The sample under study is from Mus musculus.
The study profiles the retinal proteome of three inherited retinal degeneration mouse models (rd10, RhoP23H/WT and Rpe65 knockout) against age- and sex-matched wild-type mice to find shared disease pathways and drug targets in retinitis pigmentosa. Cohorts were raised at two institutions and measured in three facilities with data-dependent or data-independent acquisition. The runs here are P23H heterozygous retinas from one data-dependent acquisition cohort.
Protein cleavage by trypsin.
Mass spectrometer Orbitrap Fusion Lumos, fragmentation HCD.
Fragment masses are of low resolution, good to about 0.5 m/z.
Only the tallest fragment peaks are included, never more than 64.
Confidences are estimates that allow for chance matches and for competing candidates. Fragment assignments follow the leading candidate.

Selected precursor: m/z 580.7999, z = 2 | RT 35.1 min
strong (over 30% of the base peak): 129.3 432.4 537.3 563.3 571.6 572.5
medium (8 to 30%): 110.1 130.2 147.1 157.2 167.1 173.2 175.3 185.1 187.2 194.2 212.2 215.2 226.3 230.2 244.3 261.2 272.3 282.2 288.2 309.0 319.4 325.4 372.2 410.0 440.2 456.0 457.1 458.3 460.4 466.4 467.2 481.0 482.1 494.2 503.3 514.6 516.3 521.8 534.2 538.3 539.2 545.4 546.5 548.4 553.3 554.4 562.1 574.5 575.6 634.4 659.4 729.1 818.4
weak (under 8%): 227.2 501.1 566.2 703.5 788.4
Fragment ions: 175.3 [y1] | 215.2 [y2-NH3] | 226.3 [b2-H2O] | 244.3 [b2] | 319.4 [y3] | 432.4 [y4] | 545.4 [y5] | 546.5 [y5 isotope] | 571.6 [parent-H2O²⁺] | 659.4 [y6] | 788.4 [y7]
Plausible peptides:
1. KDEENILSGR (prob. 99%)
Modifications: none
Chemical formula: C47H81N15O19
Error: +1.7 ppm
Explained intensity: 22%
Protein match: GPALPP motifs-containing protein 1 (Gpalpp1, Q69ZC8)
Residues: 253-262
Stretches of unproven order: K1-D2, S8-G9